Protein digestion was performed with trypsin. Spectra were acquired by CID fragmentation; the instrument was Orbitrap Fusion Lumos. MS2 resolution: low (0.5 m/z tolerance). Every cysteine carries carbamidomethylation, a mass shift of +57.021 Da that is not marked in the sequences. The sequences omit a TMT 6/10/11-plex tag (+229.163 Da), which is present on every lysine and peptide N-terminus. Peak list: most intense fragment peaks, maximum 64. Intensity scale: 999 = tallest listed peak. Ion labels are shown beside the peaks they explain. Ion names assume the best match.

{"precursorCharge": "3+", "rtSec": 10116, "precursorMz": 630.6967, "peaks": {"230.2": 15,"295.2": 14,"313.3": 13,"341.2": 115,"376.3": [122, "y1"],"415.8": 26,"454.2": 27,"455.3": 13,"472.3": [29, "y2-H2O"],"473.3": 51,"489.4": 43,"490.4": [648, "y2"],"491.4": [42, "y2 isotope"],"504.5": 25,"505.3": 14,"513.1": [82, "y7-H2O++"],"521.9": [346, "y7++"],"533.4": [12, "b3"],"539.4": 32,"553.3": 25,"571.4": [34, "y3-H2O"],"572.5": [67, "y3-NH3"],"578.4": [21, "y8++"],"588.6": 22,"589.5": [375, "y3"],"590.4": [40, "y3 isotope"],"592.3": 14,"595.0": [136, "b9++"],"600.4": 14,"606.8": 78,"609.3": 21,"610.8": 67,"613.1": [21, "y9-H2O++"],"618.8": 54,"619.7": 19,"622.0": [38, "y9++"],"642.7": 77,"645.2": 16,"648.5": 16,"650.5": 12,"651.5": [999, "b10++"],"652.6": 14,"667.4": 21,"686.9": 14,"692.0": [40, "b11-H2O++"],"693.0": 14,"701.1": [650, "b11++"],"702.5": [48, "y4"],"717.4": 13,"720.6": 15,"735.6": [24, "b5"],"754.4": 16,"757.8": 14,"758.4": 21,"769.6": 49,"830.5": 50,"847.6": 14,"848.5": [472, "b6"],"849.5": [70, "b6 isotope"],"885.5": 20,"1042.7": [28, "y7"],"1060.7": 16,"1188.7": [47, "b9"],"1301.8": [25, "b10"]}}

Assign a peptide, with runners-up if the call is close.
VGFDSLPDQLVNK
Probability: 0.99

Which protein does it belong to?
Septin-6 (SEPTIN6, Q14141), residues 23 to 35 (not unique: other genes encoding it, 1).

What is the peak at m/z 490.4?
The identity of the m/z 490.4 peak is y2: the last 2 residues (NK), charge 1+.